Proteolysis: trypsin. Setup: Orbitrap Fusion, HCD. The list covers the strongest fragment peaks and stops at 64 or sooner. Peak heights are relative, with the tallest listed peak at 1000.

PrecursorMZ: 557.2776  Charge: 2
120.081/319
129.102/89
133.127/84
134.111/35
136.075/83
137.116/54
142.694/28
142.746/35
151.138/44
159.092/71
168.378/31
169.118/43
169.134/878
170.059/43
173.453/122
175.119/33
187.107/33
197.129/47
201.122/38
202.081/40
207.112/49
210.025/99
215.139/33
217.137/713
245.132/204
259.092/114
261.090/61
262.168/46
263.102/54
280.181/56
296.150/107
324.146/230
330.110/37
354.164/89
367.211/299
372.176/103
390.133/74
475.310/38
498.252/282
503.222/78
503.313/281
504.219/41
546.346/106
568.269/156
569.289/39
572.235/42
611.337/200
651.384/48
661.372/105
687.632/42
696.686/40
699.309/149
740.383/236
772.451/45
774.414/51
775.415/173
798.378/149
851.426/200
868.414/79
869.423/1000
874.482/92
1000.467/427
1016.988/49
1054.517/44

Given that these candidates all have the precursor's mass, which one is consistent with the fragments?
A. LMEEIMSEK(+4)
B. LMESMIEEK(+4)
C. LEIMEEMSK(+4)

A: LMEEIMSEK(+4).

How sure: 0.99
What each peak is:
y1-H2O	133.127
y1-NH3	134.111
y1	151.138
a2	217.137
b2	245.132
EE internal	259.092
ME internal	261.090
y2-H2O	262.168
y2	280.181
EEI-H2O internal	354.164
y3	367.211
EEI internal	372.176
MEE internal	390.133
y4	498.252
b4	503.222
y5	611.337
y6	740.383
y7	869.423
y8	1000.467